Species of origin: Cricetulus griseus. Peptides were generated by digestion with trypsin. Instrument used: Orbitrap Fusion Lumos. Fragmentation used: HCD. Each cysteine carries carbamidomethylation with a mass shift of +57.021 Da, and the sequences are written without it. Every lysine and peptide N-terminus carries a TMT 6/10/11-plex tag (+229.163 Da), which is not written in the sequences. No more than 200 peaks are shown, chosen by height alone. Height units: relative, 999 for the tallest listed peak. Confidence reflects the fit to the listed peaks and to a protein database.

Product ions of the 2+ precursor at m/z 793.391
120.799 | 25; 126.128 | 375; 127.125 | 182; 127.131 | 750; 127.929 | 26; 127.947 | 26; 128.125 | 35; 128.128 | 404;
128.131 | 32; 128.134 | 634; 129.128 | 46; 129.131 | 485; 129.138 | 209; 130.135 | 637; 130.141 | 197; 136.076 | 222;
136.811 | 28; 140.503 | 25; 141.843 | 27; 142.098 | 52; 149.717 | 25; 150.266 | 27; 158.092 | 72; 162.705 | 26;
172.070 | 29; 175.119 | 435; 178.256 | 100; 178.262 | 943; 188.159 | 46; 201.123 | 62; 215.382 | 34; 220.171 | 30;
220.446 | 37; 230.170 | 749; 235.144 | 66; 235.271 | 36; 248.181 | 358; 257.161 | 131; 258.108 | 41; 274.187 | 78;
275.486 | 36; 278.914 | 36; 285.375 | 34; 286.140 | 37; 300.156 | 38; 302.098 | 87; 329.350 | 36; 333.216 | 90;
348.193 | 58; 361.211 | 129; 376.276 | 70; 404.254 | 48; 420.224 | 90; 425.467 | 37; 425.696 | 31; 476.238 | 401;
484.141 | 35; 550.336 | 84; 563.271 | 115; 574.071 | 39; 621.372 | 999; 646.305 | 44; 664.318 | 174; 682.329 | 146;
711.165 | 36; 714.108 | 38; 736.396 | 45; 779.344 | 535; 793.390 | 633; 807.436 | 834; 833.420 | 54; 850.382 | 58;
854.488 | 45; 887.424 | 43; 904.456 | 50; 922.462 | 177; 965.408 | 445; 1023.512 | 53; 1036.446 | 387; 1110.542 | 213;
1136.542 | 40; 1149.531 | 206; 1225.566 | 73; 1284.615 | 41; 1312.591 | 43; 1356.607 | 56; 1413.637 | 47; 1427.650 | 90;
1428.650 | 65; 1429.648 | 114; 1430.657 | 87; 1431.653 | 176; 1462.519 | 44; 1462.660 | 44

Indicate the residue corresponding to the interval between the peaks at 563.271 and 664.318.
With a residue mass of 101.048, threonine (T) matches the gap of 101.047.

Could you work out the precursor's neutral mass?
A neutral mass of 1584.767 Da follows from (m/z − 1.00728) × 2.

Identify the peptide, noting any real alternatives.
1) MDSTN[Deamidated]ADALYVR 0.99

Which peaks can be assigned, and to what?
m/z 126.128: tag reporter
m/z 127.125: tag reporter
m/z 127.131: tag reporter
m/z 128.125: tag reporter
m/z 128.128: tag reporter
m/z 128.131: tag reporter
m/z 128.134: tag reporter
m/z 129.128: tag reporter
m/z 129.131: tag reporter
m/z 129.138: tag reporter
m/z 130.135: tag reporter
m/z 130.141: tag reporter
m/z 136.076: Imm-Y
m/z 158.092: y(1)-17
m/z 175.119: y(1)
m/z 230.170: intact tag
m/z 257.161: y(2)-17
m/z 258.108: internal ADA
m/z 274.187: y(2)
m/z 300.156: internal DAL
m/z 302.098: internal N[Deamidated]AD
m/z 333.216: a(1)
m/z 348.193: internal ALY
m/z 361.211: b(1)
m/z 420.224: y(3)-17
m/z 476.238: b(2)
m/z 550.336: y(4)
m/z 563.271: b(3)
m/z 621.372: y(5)
m/z 646.305: b(4)-18
m/z 664.318: b(4)
m/z 736.396: y(6)
m/z 779.344: b(5)
m/z 793.390: precursor(2+)
m/z 807.436: y(7)
m/z 850.382: b(6)
m/z 904.456: y(8)-18
m/z 922.462: y(8)
m/z 965.408: b(7)
m/z 1023.512: y(9)
m/z 1036.446: b(8)
m/z 1110.542: y(10)
m/z 1149.531: b(9)
m/z 1225.566: y(11)
m/z 1312.591: b(10)

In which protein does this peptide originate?
DnaJ homolog subfamily C member 7 (Dnajc7, A0A8C2MY28), residues 205 to 216; the same sequence is also encoded elsewhere (other genes: 1).